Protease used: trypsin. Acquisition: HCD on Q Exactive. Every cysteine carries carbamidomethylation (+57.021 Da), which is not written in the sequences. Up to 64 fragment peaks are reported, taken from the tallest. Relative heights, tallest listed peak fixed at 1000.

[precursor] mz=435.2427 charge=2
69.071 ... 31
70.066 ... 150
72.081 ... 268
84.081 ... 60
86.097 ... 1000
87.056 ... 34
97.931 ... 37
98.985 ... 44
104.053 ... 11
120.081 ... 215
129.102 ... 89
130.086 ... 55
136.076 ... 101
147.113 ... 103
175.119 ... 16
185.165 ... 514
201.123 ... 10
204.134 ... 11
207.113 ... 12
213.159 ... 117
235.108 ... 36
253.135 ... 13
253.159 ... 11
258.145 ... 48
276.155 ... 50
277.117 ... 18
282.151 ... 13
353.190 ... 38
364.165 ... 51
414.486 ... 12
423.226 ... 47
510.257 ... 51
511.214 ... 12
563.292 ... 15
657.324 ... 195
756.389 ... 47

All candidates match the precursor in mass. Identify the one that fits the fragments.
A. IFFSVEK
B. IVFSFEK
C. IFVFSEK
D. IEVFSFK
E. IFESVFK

It's B: IVFSFEK. How many b and y ions match? 3 for A, 7 for B, 4 for C, 2 for D and 2 for E.

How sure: 99%
Ion assignments:
72.081	Imm-V
84.081	Imm-K-NH3
86.097	Imm-L/I
120.081	Imm-F
129.102	y1-H2O
130.086	y1-NH3
147.113	y1
185.165	a2
207.113	internal FS-CO
213.159	b2
235.108	internal FS
258.145	y2-H2O
276.155	y2
277.117	internal FE
423.226	y3
510.257	y4
511.214	internal FSFE
657.324	y5
756.389	y6